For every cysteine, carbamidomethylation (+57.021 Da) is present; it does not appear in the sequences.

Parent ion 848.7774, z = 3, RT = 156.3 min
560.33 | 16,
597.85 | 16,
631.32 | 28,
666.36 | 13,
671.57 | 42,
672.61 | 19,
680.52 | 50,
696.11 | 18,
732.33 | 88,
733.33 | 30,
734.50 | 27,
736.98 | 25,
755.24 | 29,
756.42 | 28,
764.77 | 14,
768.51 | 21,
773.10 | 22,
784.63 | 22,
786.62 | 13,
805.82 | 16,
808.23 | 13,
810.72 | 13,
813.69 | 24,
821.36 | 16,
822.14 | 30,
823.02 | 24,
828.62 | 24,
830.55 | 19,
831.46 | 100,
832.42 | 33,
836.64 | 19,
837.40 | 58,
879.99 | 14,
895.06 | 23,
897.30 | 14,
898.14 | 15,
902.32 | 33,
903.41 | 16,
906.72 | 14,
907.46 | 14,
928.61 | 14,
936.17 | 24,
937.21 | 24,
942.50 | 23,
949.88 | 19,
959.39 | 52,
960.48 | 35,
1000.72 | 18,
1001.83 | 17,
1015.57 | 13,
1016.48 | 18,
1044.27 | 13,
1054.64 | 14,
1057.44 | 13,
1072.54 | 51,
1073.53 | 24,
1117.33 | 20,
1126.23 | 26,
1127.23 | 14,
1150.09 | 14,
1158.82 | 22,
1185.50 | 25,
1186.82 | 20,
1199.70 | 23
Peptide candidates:
1) EVDNSKIETTLEILQVTAEHFK (99%)
Elemental formula: C112H182N28O39
Theoretical neutral mass: 2543.3119 Da
Precursor error: -0.6 ppm
Share of listed intensity explained: 41%
Cleavages seen: 14 of 21
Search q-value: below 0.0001
Fragment assignments: {"y4": 560.33, "y5 +A": 631.32, "y6 +T": 732.33, "y7 +V": 831.46, "y8 +Q": 959.39, "y9 +L": 1072.54, "y15 2+": 879.99, "y17 2+ +KI": 1000.72, "y18 2+ +S": 1044.27, "y20 2+ +DN": 1158.82, "b9": 1016.48, "b12 2+ +TLE": 680.52, "b13 2+ +I": 736.98, "b19 2+": 1057.44, "b20 2+ +H": 1126.23, "y6 M+1": 733.33, "y7 M+1": 832.42, "y8 M+1": 960.48, "y9 M+1": 1073.53}

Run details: The sample derives from Magallana gigas. Sample conditions: material: gill mitochondria; extract: phosphoprotein-enriched mitochondrial proteins. Proteolysis was carried out with trypsin. Fragmentation was done with CID. Fragment m/z values are accurate only to about 0.5.